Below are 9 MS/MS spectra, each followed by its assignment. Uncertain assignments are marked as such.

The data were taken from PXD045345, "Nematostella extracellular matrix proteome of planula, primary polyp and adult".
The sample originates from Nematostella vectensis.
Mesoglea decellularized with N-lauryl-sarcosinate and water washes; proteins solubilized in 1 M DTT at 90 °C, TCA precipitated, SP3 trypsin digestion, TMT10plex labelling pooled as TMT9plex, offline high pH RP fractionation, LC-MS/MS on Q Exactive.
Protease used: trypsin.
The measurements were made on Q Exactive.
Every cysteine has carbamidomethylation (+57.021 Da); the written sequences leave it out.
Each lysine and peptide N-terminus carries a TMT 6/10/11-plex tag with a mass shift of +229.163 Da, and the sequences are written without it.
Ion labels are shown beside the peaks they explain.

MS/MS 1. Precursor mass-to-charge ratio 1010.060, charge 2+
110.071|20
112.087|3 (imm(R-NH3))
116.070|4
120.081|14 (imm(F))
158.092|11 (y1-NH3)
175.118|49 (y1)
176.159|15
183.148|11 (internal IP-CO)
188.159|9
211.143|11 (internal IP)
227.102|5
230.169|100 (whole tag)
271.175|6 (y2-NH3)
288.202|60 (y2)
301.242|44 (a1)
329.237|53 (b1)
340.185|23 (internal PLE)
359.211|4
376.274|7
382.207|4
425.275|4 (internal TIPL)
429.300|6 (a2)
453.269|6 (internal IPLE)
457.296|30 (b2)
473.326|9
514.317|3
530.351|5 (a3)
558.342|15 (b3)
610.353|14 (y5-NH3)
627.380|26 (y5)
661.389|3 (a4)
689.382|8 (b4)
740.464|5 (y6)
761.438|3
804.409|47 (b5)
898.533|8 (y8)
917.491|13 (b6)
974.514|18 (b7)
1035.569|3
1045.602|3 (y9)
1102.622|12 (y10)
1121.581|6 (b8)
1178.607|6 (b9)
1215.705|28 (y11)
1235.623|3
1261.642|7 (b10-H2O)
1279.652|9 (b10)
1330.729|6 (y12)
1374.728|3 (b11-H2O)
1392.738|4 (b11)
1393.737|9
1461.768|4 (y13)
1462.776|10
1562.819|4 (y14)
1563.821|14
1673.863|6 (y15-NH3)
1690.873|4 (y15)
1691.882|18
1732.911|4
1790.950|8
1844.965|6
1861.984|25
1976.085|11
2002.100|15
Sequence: VQTMDLGFGTIPLEIR (0.99)

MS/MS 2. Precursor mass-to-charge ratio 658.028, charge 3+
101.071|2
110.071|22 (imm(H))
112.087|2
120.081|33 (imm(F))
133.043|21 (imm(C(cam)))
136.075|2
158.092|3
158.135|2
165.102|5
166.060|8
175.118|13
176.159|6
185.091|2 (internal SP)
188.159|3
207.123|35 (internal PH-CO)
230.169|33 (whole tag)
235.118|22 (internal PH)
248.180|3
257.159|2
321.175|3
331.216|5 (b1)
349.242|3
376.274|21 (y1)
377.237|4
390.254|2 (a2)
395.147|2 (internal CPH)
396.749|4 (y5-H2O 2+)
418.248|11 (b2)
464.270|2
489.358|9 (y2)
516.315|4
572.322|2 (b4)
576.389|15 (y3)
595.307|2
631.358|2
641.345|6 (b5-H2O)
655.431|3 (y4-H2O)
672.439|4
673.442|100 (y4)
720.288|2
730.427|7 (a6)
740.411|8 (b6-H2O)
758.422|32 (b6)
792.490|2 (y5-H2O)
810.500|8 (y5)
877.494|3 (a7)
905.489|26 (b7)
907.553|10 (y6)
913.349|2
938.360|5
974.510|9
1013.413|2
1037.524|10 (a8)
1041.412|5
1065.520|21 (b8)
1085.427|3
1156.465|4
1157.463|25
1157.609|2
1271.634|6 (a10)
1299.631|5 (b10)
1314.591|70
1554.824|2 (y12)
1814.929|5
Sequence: TSPGSVFCPHPSIK (0.99)

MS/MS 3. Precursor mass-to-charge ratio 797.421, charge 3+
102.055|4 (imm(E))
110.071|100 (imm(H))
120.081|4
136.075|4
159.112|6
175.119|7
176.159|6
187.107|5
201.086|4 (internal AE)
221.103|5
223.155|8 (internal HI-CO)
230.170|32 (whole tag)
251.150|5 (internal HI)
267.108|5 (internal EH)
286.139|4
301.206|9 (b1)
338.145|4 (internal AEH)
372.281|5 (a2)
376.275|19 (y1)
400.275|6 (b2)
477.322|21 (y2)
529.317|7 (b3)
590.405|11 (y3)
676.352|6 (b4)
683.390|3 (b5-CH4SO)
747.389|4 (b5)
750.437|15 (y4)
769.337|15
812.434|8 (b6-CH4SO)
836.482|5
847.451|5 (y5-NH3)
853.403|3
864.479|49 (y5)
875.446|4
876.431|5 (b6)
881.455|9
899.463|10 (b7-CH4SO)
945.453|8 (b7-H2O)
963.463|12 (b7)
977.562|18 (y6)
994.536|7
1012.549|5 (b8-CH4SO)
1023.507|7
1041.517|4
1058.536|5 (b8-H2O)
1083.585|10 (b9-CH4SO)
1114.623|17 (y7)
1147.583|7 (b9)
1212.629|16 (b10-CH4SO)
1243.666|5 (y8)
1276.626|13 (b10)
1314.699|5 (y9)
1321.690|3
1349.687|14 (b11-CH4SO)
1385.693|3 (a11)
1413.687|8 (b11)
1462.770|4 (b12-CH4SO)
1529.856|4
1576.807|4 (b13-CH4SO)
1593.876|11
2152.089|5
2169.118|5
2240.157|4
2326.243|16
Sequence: AVEM(ox)AESLAEHINCLTK (0.99)

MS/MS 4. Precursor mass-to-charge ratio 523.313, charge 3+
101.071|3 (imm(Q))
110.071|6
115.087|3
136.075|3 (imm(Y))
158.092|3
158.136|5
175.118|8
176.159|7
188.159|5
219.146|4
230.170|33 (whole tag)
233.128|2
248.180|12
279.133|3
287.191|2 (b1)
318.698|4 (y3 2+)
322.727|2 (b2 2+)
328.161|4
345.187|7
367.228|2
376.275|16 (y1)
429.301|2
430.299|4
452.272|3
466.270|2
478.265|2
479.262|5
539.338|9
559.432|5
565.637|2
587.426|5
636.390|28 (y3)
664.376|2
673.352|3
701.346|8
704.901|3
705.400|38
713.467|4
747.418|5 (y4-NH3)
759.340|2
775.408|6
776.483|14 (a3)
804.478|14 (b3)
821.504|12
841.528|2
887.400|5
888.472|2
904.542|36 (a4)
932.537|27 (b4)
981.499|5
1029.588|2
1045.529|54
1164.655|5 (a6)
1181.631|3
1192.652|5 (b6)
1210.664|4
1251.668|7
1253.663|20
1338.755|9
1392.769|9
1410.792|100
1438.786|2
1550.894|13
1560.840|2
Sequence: GKCQYPK (0.55); else GKCQPYK (0.35)

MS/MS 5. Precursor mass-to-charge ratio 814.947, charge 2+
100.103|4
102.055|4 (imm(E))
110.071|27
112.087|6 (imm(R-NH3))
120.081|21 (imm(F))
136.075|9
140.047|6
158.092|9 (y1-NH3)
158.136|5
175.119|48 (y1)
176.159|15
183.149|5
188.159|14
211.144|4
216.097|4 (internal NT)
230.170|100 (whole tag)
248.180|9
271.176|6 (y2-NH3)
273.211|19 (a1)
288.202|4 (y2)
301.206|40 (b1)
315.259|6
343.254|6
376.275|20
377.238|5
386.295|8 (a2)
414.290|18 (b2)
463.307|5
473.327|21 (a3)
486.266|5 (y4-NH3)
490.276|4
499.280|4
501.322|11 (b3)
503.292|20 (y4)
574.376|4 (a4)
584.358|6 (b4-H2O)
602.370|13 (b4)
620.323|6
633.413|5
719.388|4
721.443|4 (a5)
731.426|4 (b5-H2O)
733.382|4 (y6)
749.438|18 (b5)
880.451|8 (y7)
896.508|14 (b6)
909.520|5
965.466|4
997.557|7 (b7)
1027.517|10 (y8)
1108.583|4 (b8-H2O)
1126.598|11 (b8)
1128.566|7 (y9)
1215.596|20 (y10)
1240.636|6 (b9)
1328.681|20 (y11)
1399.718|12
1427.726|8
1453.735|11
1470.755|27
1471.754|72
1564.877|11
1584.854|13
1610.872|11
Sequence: ALSTFFTENTLR (0.99)

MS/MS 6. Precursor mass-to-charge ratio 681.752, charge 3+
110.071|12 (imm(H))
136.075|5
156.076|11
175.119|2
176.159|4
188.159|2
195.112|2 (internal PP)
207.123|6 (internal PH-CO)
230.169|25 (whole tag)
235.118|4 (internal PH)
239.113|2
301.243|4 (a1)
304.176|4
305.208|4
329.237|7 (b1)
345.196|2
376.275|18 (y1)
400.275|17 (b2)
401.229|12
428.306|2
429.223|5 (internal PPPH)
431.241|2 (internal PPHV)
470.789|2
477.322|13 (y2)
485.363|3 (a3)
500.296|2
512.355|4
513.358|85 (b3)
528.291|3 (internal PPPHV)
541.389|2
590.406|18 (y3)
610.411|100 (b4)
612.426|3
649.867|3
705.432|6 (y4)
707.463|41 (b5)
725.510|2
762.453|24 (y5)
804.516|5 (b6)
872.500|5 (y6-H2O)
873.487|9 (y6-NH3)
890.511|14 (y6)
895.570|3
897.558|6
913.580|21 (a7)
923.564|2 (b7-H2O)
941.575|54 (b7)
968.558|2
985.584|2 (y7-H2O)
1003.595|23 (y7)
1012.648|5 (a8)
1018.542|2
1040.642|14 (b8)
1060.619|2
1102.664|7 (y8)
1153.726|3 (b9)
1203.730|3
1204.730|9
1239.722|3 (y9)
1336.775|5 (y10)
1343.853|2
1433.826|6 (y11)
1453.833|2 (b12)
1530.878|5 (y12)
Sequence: VAIPPPHVLQGDLTK (0.99)

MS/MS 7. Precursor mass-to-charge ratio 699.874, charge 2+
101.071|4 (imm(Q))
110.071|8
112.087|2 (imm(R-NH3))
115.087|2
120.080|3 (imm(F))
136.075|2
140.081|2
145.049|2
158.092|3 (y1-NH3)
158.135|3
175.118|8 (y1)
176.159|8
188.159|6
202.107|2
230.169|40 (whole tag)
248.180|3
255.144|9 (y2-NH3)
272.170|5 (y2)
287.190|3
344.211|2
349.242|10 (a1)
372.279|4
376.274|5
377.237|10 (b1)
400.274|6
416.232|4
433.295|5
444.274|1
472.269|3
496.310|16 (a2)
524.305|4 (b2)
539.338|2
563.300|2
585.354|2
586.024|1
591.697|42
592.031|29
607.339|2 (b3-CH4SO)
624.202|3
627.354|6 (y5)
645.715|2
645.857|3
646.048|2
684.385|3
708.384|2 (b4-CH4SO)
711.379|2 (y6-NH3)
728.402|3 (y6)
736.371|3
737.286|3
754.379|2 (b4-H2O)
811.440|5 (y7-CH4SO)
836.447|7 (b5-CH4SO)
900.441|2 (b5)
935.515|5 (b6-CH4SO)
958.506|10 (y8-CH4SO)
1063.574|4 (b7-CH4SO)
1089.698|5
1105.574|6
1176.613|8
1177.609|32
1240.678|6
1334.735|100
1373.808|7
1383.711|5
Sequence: FFM(ox)TQVQPR (0.99)

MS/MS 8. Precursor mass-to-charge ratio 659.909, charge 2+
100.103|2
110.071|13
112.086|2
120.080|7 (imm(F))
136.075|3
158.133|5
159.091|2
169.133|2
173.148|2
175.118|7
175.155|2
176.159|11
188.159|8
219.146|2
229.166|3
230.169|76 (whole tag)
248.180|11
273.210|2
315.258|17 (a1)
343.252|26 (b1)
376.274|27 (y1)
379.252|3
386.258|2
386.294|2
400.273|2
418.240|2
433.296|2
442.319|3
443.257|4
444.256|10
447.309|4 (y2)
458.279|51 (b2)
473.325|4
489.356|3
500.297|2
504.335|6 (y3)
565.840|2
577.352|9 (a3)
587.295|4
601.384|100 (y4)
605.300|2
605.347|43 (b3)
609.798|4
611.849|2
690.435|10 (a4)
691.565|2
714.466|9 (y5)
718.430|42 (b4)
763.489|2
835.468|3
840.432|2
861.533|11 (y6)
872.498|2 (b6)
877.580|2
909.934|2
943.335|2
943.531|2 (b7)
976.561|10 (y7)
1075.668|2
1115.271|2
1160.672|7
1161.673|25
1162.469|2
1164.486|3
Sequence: LDFIPGAK (0.99)

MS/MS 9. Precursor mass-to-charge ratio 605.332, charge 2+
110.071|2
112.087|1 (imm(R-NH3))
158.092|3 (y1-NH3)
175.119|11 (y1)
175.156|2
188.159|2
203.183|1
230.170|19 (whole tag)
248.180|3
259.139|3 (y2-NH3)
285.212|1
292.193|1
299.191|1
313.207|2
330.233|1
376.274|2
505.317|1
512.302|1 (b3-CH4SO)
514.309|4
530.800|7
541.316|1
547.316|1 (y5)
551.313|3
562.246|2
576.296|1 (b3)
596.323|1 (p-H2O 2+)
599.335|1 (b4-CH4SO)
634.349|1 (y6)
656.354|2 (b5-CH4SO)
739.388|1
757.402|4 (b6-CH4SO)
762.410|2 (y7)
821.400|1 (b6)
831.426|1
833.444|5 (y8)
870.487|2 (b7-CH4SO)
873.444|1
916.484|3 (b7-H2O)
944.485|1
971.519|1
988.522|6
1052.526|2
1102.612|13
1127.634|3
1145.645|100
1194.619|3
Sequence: M(ox)AQSGTLTR (0.90)